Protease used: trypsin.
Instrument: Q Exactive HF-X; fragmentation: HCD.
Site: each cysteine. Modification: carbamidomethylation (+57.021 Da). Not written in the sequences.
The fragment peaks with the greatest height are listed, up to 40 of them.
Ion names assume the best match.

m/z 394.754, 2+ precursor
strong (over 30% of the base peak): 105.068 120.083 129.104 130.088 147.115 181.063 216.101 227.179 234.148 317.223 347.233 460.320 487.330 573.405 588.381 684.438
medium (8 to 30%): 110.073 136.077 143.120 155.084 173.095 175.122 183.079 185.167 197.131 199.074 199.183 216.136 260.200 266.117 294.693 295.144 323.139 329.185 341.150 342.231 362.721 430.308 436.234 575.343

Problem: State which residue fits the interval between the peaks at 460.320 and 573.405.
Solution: Observed 113.085, residue mass 113.084, matched to leucine or isoleucine (L/I).

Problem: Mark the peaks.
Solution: 129.104: y1-H2O; 130.088: y1-NH3; 147.115: y1; 199.074: b2-NH3; 199.183: internal IL-CO; 216.101: b2; 216.136: y2-H2O; 227.179: internal IL; 234.148: y2; 329.185: b3; 342.231: y6-H2O 2+; 347.233: y3; 460.320: y4; 573.405: y5; 684.438: y6-NH3

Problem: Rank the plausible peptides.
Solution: SQILLSK [confident]

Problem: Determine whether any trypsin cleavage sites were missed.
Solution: No, none.

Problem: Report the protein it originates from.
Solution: ABC transporter permease (MX635_01475, A0AAW8R6K7, Carnobacterium divergens), residues 180 to 186 (shared; other genes: 4).

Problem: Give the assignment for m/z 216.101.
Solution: The signal at m/z 216.101 is annotated b2: the first 2 residues (SQ), charge 1+.

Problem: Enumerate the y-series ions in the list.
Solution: y1, y2, y3, y4 and y5.